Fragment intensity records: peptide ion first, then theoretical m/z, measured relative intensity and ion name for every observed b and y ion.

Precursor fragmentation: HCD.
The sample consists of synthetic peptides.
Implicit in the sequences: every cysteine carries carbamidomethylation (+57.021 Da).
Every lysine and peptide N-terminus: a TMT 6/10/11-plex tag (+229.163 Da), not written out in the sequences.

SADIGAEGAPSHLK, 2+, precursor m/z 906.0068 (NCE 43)
317.202 19 b1
376.276 43 y1
388.239 14 b2
489.360 34 y2
503.266 100 b3
616.350 14 b4
626.419 14 y3
673.372 23 b5
713.451 5 y4
744.409 16 b6
810.503 29 y5
873.452 14 b7
881.541 3 y6
930.473 23 b8
938.562 7 y7
1001.510 22 b9
1067.605 3 y8
1195.663 4 y10
1308.747 3 y11

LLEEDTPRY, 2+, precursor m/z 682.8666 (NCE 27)
338.182 1 y2
343.254 12 b1
435.235 7 y3
456.338 7 b2
536.283 72 y4
585.381 9 b3
592.330 16 b8++
651.310 8 y5
714.424 12 b4
780.352 8 y6
829.450 100 b5
909.395 6 y7
930.498 20 b6
1022.479 15 y8

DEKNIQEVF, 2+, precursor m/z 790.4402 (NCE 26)
345.197 4 b1
473.274 3 b4++
474.240 2 b2
522.256 1 y4
529.816 8 b5++
593.845 20 b6++
658.367 82 b7++
707.901 100 b8++
945.541 2 b4
1058.625 3 b5
1106.641 2 y7
1186.683 2 b6
1235.683 4 y8
1315.726 1 b7

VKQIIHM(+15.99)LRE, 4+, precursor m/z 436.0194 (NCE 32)
304.162 3 y2
329.239 1 b1
343.752 22 b2++
351.174 6 y5++
393.266 9 b6+++
407.781 89 b3++
417.246 11 y3
442.277 2 b7+++
464.323 100 b4++
520.865 61 b5++
564.281 11 y4
589.395 3 b6++
701.340 12 y5
814.424 1 y6

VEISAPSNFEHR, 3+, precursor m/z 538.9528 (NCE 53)
175.119 32 y1
312.178 23 y2
329.239 45 b1
441.220 3 y3
458.281 100 b2
571.365 18 b3
588.289 3 y4
658.397 11 b4
702.332 2 y5
729.434 1 b5
789.364 4 y6
886.417 1 y7